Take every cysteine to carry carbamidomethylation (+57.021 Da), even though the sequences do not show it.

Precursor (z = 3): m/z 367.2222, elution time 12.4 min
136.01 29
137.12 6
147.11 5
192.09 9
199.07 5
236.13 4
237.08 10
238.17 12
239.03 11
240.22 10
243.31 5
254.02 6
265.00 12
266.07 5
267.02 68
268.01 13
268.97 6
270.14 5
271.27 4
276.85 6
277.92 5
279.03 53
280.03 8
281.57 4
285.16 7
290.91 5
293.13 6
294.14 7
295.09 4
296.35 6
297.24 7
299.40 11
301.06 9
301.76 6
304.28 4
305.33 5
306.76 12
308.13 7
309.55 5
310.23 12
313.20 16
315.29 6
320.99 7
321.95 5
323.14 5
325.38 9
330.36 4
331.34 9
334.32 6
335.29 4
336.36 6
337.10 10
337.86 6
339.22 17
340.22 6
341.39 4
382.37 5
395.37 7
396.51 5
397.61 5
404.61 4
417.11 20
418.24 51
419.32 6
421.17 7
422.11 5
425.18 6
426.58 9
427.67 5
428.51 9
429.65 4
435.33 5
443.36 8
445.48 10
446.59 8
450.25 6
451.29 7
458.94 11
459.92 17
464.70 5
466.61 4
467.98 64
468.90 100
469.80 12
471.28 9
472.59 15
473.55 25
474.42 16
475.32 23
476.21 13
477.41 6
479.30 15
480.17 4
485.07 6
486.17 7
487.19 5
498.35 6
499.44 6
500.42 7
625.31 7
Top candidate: YTR[Label:13C(6)]PTPVQK[Label:2H(4)] (confidence 85%) / something unlisted (confidence 15%)
Formula: C43[13C]6H76[2H]4N14O14; Theoretical neutral mass: 1098.6431 Da; Precursor mass error: +1.5 ppm; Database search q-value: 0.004; Precursor neutral mass: 1098.645 Da; Stretches of unproven order: P4-T5, P6-V7, Q8-K9
What each peak is: 136.01 is imm. Y, 237.08 is a2, 238.17 is y4++, 265.00 is b2, 279.03 is y2, 313.20 is b5++, 337.10 is y6++, 418.24 is y7++, 468.90 is y8++, 475.32 is y4 or b8++, 625.31 is b5

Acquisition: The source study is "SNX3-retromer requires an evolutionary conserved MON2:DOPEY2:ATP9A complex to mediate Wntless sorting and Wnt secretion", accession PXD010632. The sample analysed here came from Homo sapiens. Sample details: strain: RPE-1; material: cell lysate; extract: GFP nanotrap immunoprecipitation; silac channels: GFP (light), GFP-SNX3 (medium), GFP-SNX12 (heavy). Proteins were cut into peptides with trypsin. Tandem mass spectra were obtained on LTQ Orbitrap Velos by means of CID fragmentation. Fragment tolerance: 0.5 m/z.